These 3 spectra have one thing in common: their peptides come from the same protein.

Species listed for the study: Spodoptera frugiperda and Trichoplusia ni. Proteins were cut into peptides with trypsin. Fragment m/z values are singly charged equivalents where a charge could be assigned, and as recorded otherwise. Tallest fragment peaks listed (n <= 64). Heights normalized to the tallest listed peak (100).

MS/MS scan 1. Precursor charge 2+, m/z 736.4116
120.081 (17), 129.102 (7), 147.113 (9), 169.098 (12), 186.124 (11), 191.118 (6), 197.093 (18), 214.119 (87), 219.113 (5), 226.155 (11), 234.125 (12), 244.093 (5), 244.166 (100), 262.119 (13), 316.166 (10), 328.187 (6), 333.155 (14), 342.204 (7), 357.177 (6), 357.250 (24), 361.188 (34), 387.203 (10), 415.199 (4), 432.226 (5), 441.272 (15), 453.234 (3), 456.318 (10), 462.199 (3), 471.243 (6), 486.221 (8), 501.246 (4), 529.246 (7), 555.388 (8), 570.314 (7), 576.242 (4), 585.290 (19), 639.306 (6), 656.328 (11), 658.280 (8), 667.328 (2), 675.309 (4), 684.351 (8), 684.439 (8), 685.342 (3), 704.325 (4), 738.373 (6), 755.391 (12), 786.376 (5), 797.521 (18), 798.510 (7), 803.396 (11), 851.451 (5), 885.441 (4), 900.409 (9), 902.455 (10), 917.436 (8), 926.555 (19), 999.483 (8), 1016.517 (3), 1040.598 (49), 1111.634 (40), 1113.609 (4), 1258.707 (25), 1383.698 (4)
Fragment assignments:
m/z 244.166: y2+
m/z 214.119: b2+
m/z 1040.598: y9+
m/z 1111.634: y10+
m/z 361.188: b3+
m/z 1258.707: y11+
m/z 357.250: y3+
m/z 926.555: y8+
m/z 197.093: b2-NH3+
m/z 797.521: y7+
m/z 120.081: imm F
m/z 441.272: int(LEVV)
m/z 333.155: int(NFA)
m/z 262.119: int(NF)
m/z 234.125: int(NF-CO)
m/z 226.155: y2-H2O+
m/z 186.124: a2+
m/z 456.318: y4+
m/z 147.113: y1+
m/z 900.409: b8-NH3+
m/z 486.221: int(NELE)
m/z 555.388: y5+
m/z 658.280: b6-NH3+
m/z 999.483: b9-NH3+
m/z 917.436: b8+
m/z 684.439: y6+
m/z 342.204: int(LEV)
m/z 129.102: y1-H2O+
m/z 529.246: b5-NH3+
m/z 191.118: int(FA-CO)
m/z 328.187: int(EVV)
m/z 471.243: int(ELEV)
m/z 357.177: int(NEL)
m/z 244.093: int(NE)
m/z 219.113: int(FA)
m/z 432.226: b4+
m/z 675.309: b6+
m/z 415.199: b4-NH3+
m/z 462.199: int(FANE)
m/z 1016.517: b9+
Assignment: VNFANELEVVIPK (confidence 0.99)

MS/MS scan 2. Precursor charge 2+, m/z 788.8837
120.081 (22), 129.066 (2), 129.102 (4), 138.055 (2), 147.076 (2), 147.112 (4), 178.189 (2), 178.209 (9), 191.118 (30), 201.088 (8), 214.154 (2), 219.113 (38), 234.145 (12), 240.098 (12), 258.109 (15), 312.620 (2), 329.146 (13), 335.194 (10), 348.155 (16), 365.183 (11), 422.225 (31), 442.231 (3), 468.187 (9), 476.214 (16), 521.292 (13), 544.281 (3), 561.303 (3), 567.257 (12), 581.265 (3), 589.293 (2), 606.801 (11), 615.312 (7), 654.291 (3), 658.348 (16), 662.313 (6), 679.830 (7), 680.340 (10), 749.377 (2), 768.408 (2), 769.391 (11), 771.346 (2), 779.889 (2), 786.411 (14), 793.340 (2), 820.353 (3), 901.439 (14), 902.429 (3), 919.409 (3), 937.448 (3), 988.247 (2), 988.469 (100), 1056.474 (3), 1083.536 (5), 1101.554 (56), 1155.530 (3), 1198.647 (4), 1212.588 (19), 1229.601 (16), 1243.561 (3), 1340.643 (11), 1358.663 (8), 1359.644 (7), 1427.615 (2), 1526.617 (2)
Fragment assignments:
m/z 988.469: y9+
m/z 1101.554: y10+
m/z 219.113: b2+
m/z 422.225: y4+
m/z 191.118: a2+
m/z 120.081: imm F
m/z 1212.588: y11-NH3+
m/z 658.348: y6+
m/z 1229.601: y11+
m/z 348.155: b3+
m/z 476.214: b4+
m/z 258.109: int(EQ)
m/z 901.439: y8+
m/z 786.411: y7+
m/z 521.292: y5+
m/z 329.146: int(AEQ)
m/z 240.098: int(EQ-H2O)
m/z 234.145: y2+
m/z 769.391: y7-NH3+
m/z 1340.643: y12-H2O+
m/z 606.801: y11-NH3++
m/z 335.194: y3+
m/z 1358.663: y12+
m/z 201.088: int(AE)
m/z 615.312: y11++
m/z 679.830: y12++
m/z 1083.536: y10-H2O+
m/z 129.102: y1-H2O+
m/z 147.112: y1+
m/z 1155.530: b10+
m/z 1056.474: b9+
m/z 442.231: int(AEQL)
m/z 919.409: b8+
m/z 561.303: a5+
m/z 768.408: y7-H2O+
m/z 589.293: b5+
Assignment: FAEQLSDQHVSTSK (confidence 0.99)

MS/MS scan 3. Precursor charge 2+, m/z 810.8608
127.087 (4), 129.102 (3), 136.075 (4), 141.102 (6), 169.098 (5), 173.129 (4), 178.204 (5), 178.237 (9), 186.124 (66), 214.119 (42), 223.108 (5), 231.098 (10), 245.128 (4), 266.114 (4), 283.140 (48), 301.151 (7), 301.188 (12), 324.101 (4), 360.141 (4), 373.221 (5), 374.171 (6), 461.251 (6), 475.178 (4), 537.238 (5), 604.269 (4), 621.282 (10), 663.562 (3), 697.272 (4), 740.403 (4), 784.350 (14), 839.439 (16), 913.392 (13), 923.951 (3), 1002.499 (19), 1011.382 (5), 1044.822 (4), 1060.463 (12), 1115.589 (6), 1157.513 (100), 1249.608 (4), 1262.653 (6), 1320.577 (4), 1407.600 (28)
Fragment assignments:
m/z 1157.513: y8+
m/z 186.124: a2+
m/z 283.140: b3-H2O+
m/z 214.119: b2+
m/z 1407.600: y10+
m/z 784.350: y5+
m/z 913.392: y6+
m/z 1060.463: y7+
m/z 621.282: y4+
m/z 301.151: b3+
m/z 461.251: y3+
m/z 374.171: int(PFE)
m/z 537.238: int(YPFE)
m/z 1320.577: y9+
m/z 136.075: imm Y
m/z 697.272: int(PFEYC[+57.0215])
m/z 324.101: int(YC[+57.0215])
m/z 245.128: int(PF)
m/z 475.178: int(C[+57.0215]WQ)
m/z 129.102: y1-H2O+
Assignment: NVSYPFEYC[+57.0215]WQK (confidence 0.99)

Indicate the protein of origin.
Serine/threonine-protein kinase RIO3 (LOC113503675, A0A7E5WN18, Trichoplusia ni).

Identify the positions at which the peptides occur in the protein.
FAEQLSDQHVSTSK (37-50), NVSYPFEYCWQK (498-509), VNFANELEVVIPK (570-582).

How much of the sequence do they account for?
Residues covered: 39; residues in the protein: 593; coverage: 7%.